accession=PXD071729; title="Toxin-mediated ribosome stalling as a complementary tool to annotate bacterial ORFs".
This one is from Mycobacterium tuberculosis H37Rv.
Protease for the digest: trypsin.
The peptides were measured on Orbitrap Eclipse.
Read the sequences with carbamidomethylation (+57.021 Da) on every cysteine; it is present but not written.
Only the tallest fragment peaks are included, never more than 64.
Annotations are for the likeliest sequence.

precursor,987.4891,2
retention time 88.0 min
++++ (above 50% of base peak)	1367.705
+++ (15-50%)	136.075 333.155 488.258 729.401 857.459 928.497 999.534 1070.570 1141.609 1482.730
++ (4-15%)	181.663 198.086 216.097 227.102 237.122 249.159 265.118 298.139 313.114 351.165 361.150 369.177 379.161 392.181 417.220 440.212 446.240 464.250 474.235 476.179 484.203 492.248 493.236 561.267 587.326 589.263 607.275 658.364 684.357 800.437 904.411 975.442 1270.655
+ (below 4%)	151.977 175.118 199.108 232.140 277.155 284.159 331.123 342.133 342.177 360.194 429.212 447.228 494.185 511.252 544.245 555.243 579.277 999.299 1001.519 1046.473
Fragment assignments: [(175.118, "y1 +R"), (232.140, "y2 +G"), (417.220, "y4 +GQ"), (488.258, "y5 +A"), (587.326, "y6 +V"), (658.364, "y7 +A"), (729.401, "y8 +A"), (800.437, "y9 +A"), (857.459, "y10 +G"), (928.497, "y11 +A"), (999.534, "y12 +A"), (1070.570, "y13 +A"), (1141.609, "y14 +A"), (1270.655, "y15 +E"), (1367.705, "y16 +P"), (684.357, "y16 2+"), (1482.730, "y17 +D"), (216.097, "b3 +GGT"), (379.161, "b4 +Y"), (492.248, "b5 +L"), (607.275, "b6 +D"), (904.411, "b9 +PEA"), (975.442, "b10 +A"), (1046.473, "b11 +A"), (198.086, "b3-H2O"), (361.150, "b4-H2O"), (474.235, "b5-H2O"), (589.263, "b6-H2O"), (351.165, "a4"), (464.250, "a5"), (579.277, "a6"), (199.108, "int PE-CO"), (227.102, "int PE"), (237.122, "int TY-CO"), (249.159, "int YL-CO"), (265.118, "int TY"), (277.155, "int YL"), (298.139, "int PEA"), (342.133, "int DPE"), (369.177, "int PEAA"), (392.181, "int YLD"), (440.212, "int PEAAA"), (511.252, "int PEAAAA"), (136.075, "imm. Y")]
Proposed peptides: {"GGTYLDPEAAAAGAAAVAGQGR": 0.99}
Modified residues: none; Chemical formula: C83H132N26O30; Error: +1.7 ppm; Intensity explained: 86%; Bonds covered: 18 of 21; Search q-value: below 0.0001; Species: Mycobacterium tuberculosis